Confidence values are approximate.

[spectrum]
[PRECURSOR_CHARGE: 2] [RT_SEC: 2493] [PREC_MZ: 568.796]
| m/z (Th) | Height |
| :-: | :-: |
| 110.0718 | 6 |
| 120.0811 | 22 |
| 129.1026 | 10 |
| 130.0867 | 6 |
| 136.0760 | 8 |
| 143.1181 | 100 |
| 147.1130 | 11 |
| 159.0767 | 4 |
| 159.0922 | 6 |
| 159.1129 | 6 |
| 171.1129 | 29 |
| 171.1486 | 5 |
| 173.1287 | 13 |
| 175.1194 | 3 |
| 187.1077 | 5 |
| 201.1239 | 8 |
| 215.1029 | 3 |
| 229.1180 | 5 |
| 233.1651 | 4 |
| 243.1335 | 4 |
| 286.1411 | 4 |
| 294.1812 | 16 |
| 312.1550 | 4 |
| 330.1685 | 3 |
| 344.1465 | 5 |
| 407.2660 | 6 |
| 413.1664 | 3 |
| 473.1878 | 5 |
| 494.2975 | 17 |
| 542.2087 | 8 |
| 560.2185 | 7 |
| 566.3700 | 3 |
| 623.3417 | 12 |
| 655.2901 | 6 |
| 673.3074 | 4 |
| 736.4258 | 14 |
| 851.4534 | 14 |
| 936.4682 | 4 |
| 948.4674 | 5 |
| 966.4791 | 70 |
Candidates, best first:
1. AVDDLESLFK (secure)
Mods: none | Formula: C51H81N11O18 | Calculated mass: 1135.5761 Da | Intensity explained: 83% | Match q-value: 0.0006 | Species: Saccharomyces cerevisiae | Peptide ends: one end was not made by the enzyme | Residues the ladder does not order: A1-V2
Ions assigned: 147.1130 y1 +K; 294.1812 y2 +F; 407.2660 y3 +L; 494.2975 y4 +S; 623.3417 y5 +E; 736.4258 y6 +L; 851.4534 y7 +D; 966.4791 y8 +D; 171.1129 b2 +AV; 286.1411 b3 +D; 129.1026 y1-18; 130.0867 y1-17; 948.4674 y8-18; 143.1181 a2; 173.1287 int SL-28; 187.1077 int VD-28; 201.1239 int SL; 215.1029 int VD; 229.1180 int DL; 243.1335 int LE; 312.1550 int LES-18; 330.1685 int LES; 344.1465 int DDL; 473.1878 int DDLE; 120.0811 immonium F

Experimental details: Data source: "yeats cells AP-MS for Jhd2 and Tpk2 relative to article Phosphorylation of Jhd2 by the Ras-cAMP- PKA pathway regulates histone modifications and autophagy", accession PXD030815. Material from Saccharomyces cerevisiae was analysed. The study asks how glucose availability, via the Ras-cAMP-PKA pathway, regulates histone H3K4 trimethylation through phosphorylation of the demethylase Jhd2 by the PKA subunit Tpk2. Affinity purification-mass spectrometry of tagged Jhd2 and Tpk2 from yeast was used to find interacting proteins and to map Jhd2 phosphorylation sites (S321, S340). Recorded for this sample: material: affinity-purified protein complexes from cell lysate; medium: YPD rich medium; time: grown to OD600 1.0; extract: anti-FLAG or IgG bead affinity purification, on-bead trypsin digest. The digest was prepared with trypsin. Spectra were recorded on Q Exactive HF using HCD fragmentation.